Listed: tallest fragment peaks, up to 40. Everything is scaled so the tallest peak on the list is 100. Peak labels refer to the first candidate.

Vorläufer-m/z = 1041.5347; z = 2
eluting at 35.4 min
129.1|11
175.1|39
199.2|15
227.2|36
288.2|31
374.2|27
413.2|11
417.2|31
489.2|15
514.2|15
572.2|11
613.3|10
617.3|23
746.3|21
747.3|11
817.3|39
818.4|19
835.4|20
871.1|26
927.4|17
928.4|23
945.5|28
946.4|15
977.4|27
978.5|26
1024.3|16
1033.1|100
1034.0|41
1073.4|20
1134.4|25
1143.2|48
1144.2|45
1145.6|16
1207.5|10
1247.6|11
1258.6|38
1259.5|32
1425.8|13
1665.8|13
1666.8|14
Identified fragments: y1 = 175.1; y2 = 288.2; y3 = 417.2; y6 = 835.4; y14^2 = 871.1; b4 = 413.2; b11 = 1247.6; b14 = 1665.8; y4-H2O = 514.2; y6-H2O = 817.3; y6-H2O M+1 = 818.4; b14 M+1 = 1666.8
Peptide call: LVEAVKTNYNDRFDEIR
Assignment confidence: fairly high, 90%
Mods: none | Formula: C91H144N26O30 | Error: +0.3 ppm | Explained intensity: 27% | Cleavages seen: 6 of 16 | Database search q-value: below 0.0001 | Measured neutral mass: 2081.055 Da

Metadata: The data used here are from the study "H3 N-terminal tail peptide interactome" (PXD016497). The specimen is from Xenopus laevis. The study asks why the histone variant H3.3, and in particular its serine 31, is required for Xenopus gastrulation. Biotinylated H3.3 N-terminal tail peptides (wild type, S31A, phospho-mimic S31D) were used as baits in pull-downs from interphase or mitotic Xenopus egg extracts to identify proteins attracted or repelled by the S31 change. The sample: material: egg extract; extract: biotinylated H3.3 N-terminal tail peptide pull-down, streptavidin beads. Proteins were subjected to digestion with trypsin. Fragmentation was carried out by HCD, with Orbitrap Fusion as the instrument. Fragment tolerance: 0.5 m/z.